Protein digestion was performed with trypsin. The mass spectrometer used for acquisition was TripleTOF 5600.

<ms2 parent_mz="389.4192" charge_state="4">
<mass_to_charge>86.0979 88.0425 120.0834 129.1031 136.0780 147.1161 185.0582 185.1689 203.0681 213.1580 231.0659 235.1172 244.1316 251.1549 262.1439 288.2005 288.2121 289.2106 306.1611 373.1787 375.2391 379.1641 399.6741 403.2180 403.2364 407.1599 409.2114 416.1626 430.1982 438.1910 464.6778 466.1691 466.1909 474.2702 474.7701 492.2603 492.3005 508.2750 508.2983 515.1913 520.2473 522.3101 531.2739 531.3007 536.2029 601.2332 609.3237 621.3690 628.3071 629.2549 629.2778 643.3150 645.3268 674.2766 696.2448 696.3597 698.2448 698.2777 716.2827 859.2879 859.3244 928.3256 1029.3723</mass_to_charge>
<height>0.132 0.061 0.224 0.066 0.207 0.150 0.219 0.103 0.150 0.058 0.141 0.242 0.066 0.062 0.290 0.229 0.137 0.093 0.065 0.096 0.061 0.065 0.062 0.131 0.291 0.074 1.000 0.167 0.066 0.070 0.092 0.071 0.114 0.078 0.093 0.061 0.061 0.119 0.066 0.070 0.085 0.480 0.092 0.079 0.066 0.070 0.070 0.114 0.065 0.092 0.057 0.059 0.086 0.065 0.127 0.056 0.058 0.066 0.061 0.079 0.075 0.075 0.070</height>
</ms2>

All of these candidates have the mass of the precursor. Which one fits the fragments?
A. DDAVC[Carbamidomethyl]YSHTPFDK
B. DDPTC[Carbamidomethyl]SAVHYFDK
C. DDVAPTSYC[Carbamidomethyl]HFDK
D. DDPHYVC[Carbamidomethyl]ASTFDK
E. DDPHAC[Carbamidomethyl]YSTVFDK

E fits best.

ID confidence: 99%
Ion assignments: 120.0834 [imm. F], 129.1031 [y1-18], 136.0780 [imm. Y], 203.0681 [a2], 244.1316 [y2-18], 262.1439 [y2], 409.2114 [y3], 466.1909 [int(PHAC[Carbamidomethyl])], 508.2750 [y4], 515.1913 [b9-18(2+)], 536.2029 [b5], 609.3237 [y5], 629.2549 [int(PHAC[Carbamidomethyl]Y)], 696.2448 [b6], 696.3597 [y6], 716.2827 [int(PHAC[Carbamidomethyl]YS)], 859.2879 [b7], 928.3256 [b8-18], 1029.3723 [b9-18]